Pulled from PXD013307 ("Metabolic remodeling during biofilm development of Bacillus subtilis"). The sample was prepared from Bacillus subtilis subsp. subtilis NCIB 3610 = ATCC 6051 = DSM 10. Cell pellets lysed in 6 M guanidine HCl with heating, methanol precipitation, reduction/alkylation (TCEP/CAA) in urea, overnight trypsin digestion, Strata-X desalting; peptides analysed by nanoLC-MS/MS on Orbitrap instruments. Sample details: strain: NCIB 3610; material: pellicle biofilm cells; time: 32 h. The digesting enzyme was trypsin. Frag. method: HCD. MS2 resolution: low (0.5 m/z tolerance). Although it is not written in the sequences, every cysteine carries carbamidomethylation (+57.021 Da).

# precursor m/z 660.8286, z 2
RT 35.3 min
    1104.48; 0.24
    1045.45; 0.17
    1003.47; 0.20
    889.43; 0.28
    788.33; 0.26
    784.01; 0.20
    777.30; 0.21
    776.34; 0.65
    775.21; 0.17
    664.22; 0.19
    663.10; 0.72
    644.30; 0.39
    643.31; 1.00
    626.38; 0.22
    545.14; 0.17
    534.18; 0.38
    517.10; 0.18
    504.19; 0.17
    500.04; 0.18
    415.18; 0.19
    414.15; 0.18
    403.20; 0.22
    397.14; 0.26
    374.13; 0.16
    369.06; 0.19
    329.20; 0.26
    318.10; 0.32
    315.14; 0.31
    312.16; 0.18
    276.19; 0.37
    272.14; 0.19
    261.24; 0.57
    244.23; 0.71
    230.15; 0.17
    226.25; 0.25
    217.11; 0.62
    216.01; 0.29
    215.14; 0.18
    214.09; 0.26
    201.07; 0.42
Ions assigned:
276.19  y2 +EK
788.33  y7
244.23  b2 +QD
1045.45  b10
226.25  b2-H2O
216.01  a2
329.20  y3-H2O or y6-H2O++
Rank 1: QDMSALLSQAEK - tentative